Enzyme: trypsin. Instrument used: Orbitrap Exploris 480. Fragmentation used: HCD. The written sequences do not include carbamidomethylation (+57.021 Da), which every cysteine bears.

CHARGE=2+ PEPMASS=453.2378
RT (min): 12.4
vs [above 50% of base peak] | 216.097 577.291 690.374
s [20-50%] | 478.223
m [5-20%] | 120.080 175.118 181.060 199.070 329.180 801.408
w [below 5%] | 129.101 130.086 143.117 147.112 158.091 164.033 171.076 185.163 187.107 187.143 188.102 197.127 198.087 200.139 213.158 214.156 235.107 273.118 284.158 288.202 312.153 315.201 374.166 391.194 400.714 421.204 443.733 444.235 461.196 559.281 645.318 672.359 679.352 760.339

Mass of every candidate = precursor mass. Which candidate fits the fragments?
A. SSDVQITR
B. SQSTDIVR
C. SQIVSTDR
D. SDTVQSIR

Which one? C, SQIVSTDR. Counting the matched b and y ions gives 1 for A, 3 for B, 7 for C and 2 for D.

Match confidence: very high, 99%
Fragment matches:
m/z 158.091: y1-NH3
m/z 175.118: y1
m/z 185.163: IV-CO internal
m/z 187.107: VS internal
m/z 188.102: a2
m/z 198.087: b2-H2O
m/z 199.070: b2-NH3
m/z 213.158: IV internal
m/z 216.097: b2
m/z 273.118: y2-NH3
m/z 312.153: b3-NH3
m/z 329.180: b3
m/z 374.166: y3-NH3
m/z 391.194: y3
m/z 400.714: y7-H2O²⁺
m/z 444.235: precursor-H2O²⁺
m/z 461.196: y4-NH3
m/z 478.223: y4
m/z 559.281: y5-H2O
m/z 577.291: y5
m/z 672.359: y6-H2O
m/z 690.374: y6
m/z 801.408: y7-NH3